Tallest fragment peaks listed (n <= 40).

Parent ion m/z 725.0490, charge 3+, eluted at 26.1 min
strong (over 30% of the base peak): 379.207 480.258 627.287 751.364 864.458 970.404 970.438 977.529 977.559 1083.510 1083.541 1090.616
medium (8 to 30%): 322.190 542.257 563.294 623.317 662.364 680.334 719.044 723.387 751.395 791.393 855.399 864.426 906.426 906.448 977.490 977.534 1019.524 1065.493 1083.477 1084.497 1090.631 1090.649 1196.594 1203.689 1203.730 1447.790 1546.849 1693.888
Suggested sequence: AITAEHGALLILDEVM[Oxidation]TGFR
Confidence: confident, 99%
Mods: oxidation on M16; Chemical formula: C96H157N25O30S; Monoisotopic mass: 2172.1249 Da; Matched intensity: 57%; Measured neutral mass: 2172.125 Da
Marked peaks:
322.190  y2
379.207  y3
480.258  y4
542.257  y9^2
563.294  y5-CH4SO
623.317  b6
627.287  y5
662.364  y6-CH4SO
680.334  b7
719.044  parent-H2O^3
751.364  b8
855.399  y7
864.458  b9
906.426  y8-CH4SO
970.438  y8
977.534  b10
1065.493  y9-H2O
1083.510  y9
1090.631  b11
1196.594  y10
1203.689  b12
1447.790  b14
1546.849  b15
1693.888  b16

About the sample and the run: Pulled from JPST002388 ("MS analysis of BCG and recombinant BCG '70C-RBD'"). The peptides come from proteins digested with trypsin. Spectra were acquired on TripleTOF 5600.